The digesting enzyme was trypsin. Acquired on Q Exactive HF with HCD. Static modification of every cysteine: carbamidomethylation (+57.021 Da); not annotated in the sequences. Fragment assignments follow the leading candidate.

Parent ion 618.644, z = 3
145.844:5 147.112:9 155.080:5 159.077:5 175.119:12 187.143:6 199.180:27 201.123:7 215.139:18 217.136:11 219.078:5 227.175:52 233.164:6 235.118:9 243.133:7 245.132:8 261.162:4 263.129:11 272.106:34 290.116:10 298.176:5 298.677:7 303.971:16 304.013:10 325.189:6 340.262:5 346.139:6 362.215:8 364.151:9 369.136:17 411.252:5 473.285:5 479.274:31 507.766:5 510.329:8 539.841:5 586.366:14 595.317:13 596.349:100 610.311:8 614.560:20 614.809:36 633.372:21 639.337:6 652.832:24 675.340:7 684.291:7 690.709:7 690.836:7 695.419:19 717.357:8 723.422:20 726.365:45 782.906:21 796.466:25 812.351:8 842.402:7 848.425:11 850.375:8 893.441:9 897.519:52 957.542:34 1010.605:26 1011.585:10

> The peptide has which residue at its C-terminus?
Arginine, R.

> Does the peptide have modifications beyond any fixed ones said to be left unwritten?
The answer is no.

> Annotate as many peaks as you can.
726.365 → y_12^2
957.542 → y_8
272.106 → b_3-H2O
479.274 → y_8^2
652.832 → y_11^2
782.906 → y_13^2
723.422 → y_6
586.366 → y_5
595.317 → y_10^2
175.119 → y_1
848.425 → y_14^2
290.116 → b_3
364.151 → internal FDT
717.357 → y_12-H2O^2
362.215 → y_6^2
346.139 → internal FDT-H2O
473.285 → y_4
159.077 → b_2

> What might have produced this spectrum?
{"ASMLFDTMPHHLALNR": "99%"}

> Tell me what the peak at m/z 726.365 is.
m/z 726.365 is labelled y_12^2, which refers to the last 12 residues (FDTMPHHLALNR), charge 2+.

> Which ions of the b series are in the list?
b2 and b3.

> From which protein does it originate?
Microtubule associated protein 1B (MAP1B, A0A3Q1MTY6), residues 1829 to 1844.

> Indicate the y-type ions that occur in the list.
y1, y4, y5, y6, y8, y10, y11, y12, y13 and y14.